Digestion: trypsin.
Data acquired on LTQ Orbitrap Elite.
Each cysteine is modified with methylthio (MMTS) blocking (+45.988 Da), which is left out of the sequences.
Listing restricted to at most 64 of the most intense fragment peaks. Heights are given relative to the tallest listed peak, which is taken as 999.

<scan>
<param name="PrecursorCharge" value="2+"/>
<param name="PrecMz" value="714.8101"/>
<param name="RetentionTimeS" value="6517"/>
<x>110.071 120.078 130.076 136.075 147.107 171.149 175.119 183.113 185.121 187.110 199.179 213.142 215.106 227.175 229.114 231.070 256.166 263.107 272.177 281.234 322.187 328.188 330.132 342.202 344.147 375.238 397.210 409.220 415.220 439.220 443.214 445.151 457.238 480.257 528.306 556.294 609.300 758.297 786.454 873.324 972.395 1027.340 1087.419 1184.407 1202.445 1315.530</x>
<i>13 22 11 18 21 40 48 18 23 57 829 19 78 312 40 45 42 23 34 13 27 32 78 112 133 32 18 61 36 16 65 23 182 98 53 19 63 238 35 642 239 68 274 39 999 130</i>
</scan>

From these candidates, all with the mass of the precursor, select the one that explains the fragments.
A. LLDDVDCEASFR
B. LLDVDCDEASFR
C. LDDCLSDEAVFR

A, namely LLDDVDCEASFR.

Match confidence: 0.99
Assignments: 1202.445 y10, 199.179 a2, 873.324 y7, 227.175 b2, 1087.419 y9, 972.395 y8, 758.297 y6, 344.147 LDD internal, 1315.530 y11, 342.202 b3, 480.257 y4, 330.132 DDV internal, 443.214 LDDV internal, 609.300 y5, 409.220 y3, 528.306 a5, 175.119 y1, 322.187 y2, 556.294 b5, 439.220 b4-H2O